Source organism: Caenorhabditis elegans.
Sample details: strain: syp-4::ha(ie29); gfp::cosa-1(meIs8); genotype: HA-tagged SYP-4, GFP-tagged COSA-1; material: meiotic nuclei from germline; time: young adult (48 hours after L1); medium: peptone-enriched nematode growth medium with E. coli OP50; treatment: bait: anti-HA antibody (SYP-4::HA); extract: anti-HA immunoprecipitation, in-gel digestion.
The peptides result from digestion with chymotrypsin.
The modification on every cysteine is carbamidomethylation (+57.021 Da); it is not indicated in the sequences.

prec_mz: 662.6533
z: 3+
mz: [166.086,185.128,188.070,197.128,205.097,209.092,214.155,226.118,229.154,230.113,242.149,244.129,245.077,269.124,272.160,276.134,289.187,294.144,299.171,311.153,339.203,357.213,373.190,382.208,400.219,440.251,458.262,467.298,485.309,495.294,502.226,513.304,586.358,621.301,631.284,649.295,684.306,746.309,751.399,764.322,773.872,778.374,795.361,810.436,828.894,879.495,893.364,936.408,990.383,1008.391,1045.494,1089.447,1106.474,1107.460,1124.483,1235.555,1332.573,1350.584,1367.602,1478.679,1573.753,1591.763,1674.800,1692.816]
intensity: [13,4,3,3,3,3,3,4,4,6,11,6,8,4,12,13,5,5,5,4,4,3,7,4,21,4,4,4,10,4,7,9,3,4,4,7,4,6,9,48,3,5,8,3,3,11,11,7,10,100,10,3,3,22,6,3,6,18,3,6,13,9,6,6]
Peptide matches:
  ERESFDEDVKDKLTQF, probability 99%
Mods: none; Molecular formula: C86H132N22O32; Precursor mass error: +0.1 ppm; Cleavages seen: 12 of 15; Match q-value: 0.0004; Organism: Caenorhabditis elegans; Observed mass: 1984.938 Da; Specificity: one end was not made by the enzyme; Order not fixed by the main ion series: E1-S4
Explained peaks:
y1	166.086
TQ internal	230.113
KD internal	244.129
DE internal	245.077
b2-NH3	269.124
y2-H2O	276.134
y2	294.144
DKL internal	357.213
y7(2+)	440.251
DKLT internal	458.262
KDKL internal	485.309
b4	502.226
a5	621.301
b5-H2O	631.284
b5	649.295
b6-H2O	746.309
y6	751.399
b6	764.322
y7	879.495
b7	893.364
b8-H2O	990.383
b8	1008.391
b9-H2O	1089.447
b9	1107.460
b10	1235.555
b11-H2O	1332.573
b11	1350.584
b12	1478.679
b13-H2O	1573.753
b13	1591.763
b14-H2O	1674.800
b14	1692.816